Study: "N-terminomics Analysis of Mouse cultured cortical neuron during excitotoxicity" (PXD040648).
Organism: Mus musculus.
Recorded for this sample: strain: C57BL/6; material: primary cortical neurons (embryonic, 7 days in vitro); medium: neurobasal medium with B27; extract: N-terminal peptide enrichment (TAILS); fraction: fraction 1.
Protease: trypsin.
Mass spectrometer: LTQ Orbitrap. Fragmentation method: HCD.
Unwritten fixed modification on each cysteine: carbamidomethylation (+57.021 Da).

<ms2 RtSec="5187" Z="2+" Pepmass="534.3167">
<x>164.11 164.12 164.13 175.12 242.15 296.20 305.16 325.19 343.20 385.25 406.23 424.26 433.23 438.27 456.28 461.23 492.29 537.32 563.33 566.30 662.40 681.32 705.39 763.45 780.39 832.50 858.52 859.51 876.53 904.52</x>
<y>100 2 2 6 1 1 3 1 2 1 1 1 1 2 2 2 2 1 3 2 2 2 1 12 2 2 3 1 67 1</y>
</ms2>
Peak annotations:
- y1 +R, 175.12
- y4 +AVF, 492.29
- y5 +A, 563.33
- y6 +V, 662.40
- y7 +T, 763.45
- y8 +L, 876.53
- b3 +[+28.0313]-YLT, 406.23
- y2-NH3, 305.16
- y8-H2O, 858.52
- y8-NH3, 859.51
- a1, 164.11
- internal-VAA, 242.15
- internal-TVAA, 343.20
- internal-LTVA, 385.25
Proposed sequence: [+28.0313]-YLTVAAVFR (confidence 90%)
Modifications: dimethylation on the N-terminus
Chemical formula: C52H82N12O12
Calculated monoisotopic mass: 1066.6175 Da
Precursor mass error: +1.2 ppm
Explained intensity: 89%
Backbone bonds with an ion: 6 of 8
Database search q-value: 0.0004
Precursor neutral mass: 1066.619 Da
Residues whose order the peaks leave open: A6-F8